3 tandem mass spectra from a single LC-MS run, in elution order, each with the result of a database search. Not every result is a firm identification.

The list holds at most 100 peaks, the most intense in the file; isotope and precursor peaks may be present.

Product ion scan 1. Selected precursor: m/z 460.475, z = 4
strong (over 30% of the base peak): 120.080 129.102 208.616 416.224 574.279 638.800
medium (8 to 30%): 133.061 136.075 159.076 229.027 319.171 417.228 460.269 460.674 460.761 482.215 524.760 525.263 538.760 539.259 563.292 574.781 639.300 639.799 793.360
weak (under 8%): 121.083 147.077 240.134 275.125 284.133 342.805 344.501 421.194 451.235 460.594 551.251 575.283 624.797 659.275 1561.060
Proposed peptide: KESSSHHP[+15.9949]GIAEFPSRG - 35%
Precursor neutral mass: 1837.871 Da
Fragment assignments: 416.224 = y4, 120.080 = Imm-F, 638.800 = b12^2, 208.616 = y4^2, 574.279 = b11^2, 482.215 = b9^2, 563.292 = y5, 538.760 = b10^2, 639.300 = b12^2 13C, 417.228 = y4 13C, 319.171 = y3, 574.781 = b11^2 13C, 793.360 = b7, 539.259 = b10^2 13C, 639.799 = b12^2 13C2, 575.283 = b11^2 13C2, 275.125 = int(HH), 121.083 = Imm-F 13C, 240.134 = b2-H2O

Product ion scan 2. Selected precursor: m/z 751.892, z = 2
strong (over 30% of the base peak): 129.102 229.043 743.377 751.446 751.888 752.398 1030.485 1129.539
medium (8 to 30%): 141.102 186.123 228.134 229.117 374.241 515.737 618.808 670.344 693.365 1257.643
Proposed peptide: KAANE[+57.0215]VSSADVKQV - 15%; or [+57.0215]-KAANEVSSADVKQV - 10%; or K[+57.0215]AANEVSSADVKQV - 5%
Precursor neutral mass: 1501.769 Da
Fragment assignments (best match): 1030.485 = b10, 1129.539 = b11, 743.377 = precursor-NH3^2, 374.241 = y3, 1257.643 = b12, 670.344 = b6, 229.117 = y2-NH3, 693.365 = b13^2, 228.134 = y2-H2O, 515.737 = b10^2

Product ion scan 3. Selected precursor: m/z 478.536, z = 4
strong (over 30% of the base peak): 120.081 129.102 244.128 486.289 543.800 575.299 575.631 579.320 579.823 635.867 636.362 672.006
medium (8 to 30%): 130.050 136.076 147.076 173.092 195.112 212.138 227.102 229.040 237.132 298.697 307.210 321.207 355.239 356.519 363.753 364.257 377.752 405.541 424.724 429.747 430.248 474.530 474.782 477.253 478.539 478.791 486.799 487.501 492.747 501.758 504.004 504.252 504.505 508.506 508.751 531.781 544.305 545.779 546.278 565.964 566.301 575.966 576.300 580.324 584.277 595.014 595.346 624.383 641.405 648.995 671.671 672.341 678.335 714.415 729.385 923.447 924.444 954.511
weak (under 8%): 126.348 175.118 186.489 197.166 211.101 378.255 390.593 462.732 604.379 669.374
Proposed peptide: KGR[+28.0313]SALLADIQQGTRLR - 35%
Precursor neutral mass: 1910.115 Da
Fragment assignments: 579.320 = y10^2, 579.823 = y10^2 13C, 486.289 = y8^2, 543.800 = y9^2, 635.867 = y11^2, 544.305 = y9^2 13C, 595.014 = y16^3, 580.324 = y10^2 13C2, 321.207 = b6^2, 595.346 = y16^3 13C, 429.747 = y7^2, 641.405 = b6, 377.752 = b7^2, 624.383 = b6-NH3, 430.248 = y7^2 13C, 175.118 = y1, 378.255 = b7^2 13C

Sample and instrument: The sample derives from Homo sapiens. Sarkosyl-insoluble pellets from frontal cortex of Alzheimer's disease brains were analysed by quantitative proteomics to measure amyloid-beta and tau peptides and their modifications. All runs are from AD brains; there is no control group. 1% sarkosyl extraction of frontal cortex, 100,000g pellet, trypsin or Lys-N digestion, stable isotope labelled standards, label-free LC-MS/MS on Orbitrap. Conditions of this sample: material: frontal cortex; clinical group: Alzheimer's disease. The digest was prepared with Lys-N. Data were collected with HCD fragmentation on Orbitrap Eclipse.